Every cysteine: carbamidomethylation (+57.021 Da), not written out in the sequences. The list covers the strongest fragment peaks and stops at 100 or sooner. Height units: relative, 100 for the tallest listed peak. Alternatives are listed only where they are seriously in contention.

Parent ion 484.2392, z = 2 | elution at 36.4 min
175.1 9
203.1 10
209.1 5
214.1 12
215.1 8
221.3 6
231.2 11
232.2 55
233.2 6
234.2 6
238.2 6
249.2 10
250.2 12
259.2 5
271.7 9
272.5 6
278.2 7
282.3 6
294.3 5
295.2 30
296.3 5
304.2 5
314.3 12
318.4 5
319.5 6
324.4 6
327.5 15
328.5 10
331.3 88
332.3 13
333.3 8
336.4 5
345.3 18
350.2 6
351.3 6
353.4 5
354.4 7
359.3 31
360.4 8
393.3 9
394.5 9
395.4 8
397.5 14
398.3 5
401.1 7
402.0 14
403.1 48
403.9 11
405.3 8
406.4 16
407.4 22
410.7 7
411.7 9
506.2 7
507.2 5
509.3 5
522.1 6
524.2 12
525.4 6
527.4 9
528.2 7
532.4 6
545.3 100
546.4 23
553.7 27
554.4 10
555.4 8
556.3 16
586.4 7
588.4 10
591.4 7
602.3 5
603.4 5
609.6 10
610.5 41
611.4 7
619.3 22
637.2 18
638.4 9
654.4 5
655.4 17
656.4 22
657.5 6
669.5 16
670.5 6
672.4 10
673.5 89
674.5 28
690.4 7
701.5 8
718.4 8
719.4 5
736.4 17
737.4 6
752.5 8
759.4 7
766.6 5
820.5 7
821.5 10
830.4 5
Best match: M[Oxidation]M[Oxidation]QTIVGR - near certain
Modified residues: oxidation on M1 and oxidation on M2
Molecular formula: C38H70N12O13S2
Precursor mass error: +1.2 ppm
Explained intensity: 43%
Bonds covered: 7 of 7
Measured neutral mass: 966.464 Da
Peak annotations:
m/z 175.1: y1
m/z 232.2: y2
m/z 295.2: b2
m/z 331.3: y3
m/z 506.2: b4-H2O
m/z 524.2: b4
m/z 527.4: y5-H2O
m/z 545.3: y5
m/z 546.4: y5 isotope
m/z 619.3: b5-H2O
m/z 637.2: b5
m/z 638.4: b5 isotope
m/z 655.4: y6-H2O
m/z 656.4: y6-NH3
m/z 657.5: y6-NH3 isotope
m/z 673.5: y6
m/z 674.5: y6 isotope
m/z 718.4: b6-H2O
m/z 736.4: b6
m/z 737.4: b6 isotope
m/z 820.5: y7

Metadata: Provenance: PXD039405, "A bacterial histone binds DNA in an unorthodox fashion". Conditions of this sample: organism: Bdellovibrio bacteriovorus; material: cells; extract: sucrose gradient top fraction (soluble cytosolic proteins); method: LTQ Orbitrap Velos, CID, 120 min stepped gradient. Protease for the digest: trypsin. Spectra were acquired by CID fragmentation. Fragments were measured at unit resolution, so match them within 0.5 m/z.